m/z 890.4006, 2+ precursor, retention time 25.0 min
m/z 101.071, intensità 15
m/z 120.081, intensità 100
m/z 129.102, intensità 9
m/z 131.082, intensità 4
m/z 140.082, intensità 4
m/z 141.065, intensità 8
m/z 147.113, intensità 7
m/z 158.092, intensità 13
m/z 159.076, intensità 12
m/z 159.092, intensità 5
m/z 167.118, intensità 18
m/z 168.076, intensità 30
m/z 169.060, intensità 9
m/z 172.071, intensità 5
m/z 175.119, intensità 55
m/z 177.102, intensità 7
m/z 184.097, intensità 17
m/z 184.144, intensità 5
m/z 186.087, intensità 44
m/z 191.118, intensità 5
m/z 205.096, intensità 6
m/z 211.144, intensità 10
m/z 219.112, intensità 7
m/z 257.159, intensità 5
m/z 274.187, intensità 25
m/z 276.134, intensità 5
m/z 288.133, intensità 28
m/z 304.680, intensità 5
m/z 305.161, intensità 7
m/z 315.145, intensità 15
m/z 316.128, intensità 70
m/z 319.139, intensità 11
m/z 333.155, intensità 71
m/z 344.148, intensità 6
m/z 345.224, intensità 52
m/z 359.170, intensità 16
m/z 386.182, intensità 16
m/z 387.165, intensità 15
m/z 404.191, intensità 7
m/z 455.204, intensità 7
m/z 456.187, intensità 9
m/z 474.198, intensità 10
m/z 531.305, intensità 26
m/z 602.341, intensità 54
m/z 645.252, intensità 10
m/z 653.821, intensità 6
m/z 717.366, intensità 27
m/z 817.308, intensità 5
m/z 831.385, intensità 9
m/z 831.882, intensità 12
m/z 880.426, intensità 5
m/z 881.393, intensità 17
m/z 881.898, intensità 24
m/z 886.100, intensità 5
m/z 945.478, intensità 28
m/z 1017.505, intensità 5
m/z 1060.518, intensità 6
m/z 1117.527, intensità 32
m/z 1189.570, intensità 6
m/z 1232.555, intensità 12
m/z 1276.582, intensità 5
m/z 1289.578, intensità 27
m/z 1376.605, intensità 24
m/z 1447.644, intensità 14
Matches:
  QGFASGDGDK[Succinyl]DAWAVR, probability 90%
PTMs: succinylation on K10
Mass error: +0.4 ppm
Explained intensity: 80%
Bonds covered: 13 of 15
Protein: Aspartate aminotransferase, mitochondrial (Got2, P05202)
Position in protein: 247-262
Species: Mus musculus
Precursor neutral mass: 1778.787 Da
Termini: one end was not made by the enzyme
Order not shown by the fragments: Q1-G2, G8-D9
Marked peaks:
m/z 101.071, intensità 15 "a1"
m/z 120.081, intensità 100 "imm F"
m/z 129.102, intensità 9 "none"
m/z 131.082, intensità 4 "AS-28 internal"
m/z 140.082, intensità 4 "none"
m/z 141.065, intensità 8 "AS-18 internal"
m/z 147.113, intensità 7 "none"
m/z 158.092, intensità 13 "a2"
m/z 159.076, intensità 12 "AS internal"
m/z 159.092, intensità 5 "imm W"
m/z 167.118, intensità 18 "none"
m/z 168.076, intensità 30 "b2-18"
m/z 169.060, intensità 9 "b2-17"
m/z 172.071, intensità 5 "none"
m/z 175.119, intensità 55 "y1"
m/z 177.102, intensità 7 "GF-28 internal"
m/z 184.097, intensità 17 "none"
m/z 184.144, intensità 5 "none"
m/z 186.087, intensità 44 "b2"
m/z 191.118, intensità 5 "FA-28 internal"
m/z 205.096, intensità 6 "GF internal"
m/z 211.144, intensità 10 "none"
m/z 219.112, intensità 7 "FA internal"
m/z 257.159, intensità 5 "y2-17"
m/z 274.187, intensità 25 "y2"
m/z 276.134, intensità 5 "GFA internal"
m/z 288.133, intensità 28 "none"
m/z 304.680, intensità 5 "none"
m/z 305.161, intensità 7 "a3"
m/z 315.145, intensità 15 "b3-18"
m/z 316.128, intensità 70 "b3-17"
m/z 319.139, intensità 11 "none"
m/z 333.155, intensità 71 "b3"
m/z 344.148, intensità 6 "none"
m/z 345.224, intensità 52 "y3"
m/z 359.170, intensità 16 "none"
m/z 386.182, intensità 16 "b4-18"
m/z 387.165, intensità 15 "b4-17"
m/z 404.191, intensità 7 "b4"
m/z 455.204, intensità 7 "none"
m/z 456.187, intensità 9 "none"
m/z 474.198, intensità 10 "b5-17"
m/z 531.305, intensità 26 "y4"
m/z 602.341, intensità 54 "y5"
m/z 645.252, intensità 10 "none"
m/z 653.821, intensità 6 "none"
m/z 717.366, intensità 27 "y6"
m/z 817.308, intensità 5 "b9-18"
m/z 831.385, intensità 9 "none"
m/z 831.882, intensità 12 "none"
m/z 880.426, intensità 5 "none"
m/z 881.393, intensità 17 "parent-18^2"
m/z 881.898, intensità 24 "parent-18^2 M+1"
m/z 886.100, intensità 5 "none"
m/z 945.478, intensità 28 "y7"
m/z 1017.505, intensità 5 "none"
m/z 1060.518, intensità 6 "none"
m/z 1117.527, intensità 32 "y9"
m/z 1189.570, intensità 6 "none"
m/z 1232.555, intensità 12 "y10"
m/z 1276.582, intensità 5 "none"
m/z 1289.578, intensità 27 "y11"
m/z 1376.605, intensità 24 "y12"
m/z 1447.644, intensità 14 "y13"

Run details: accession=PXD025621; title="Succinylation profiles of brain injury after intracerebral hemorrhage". The sample was obtained from Mus musculus. Sample conditions: strain: C57BL/6; material: brain tissue; treatment: sham (saline injection); time: 3 days after surgery; extract: succinyllysine-enriched peptides. Digestion protease: trypsin. Tandem mass spectra were obtained on Q Exactive HF by means of HCD fragmentation.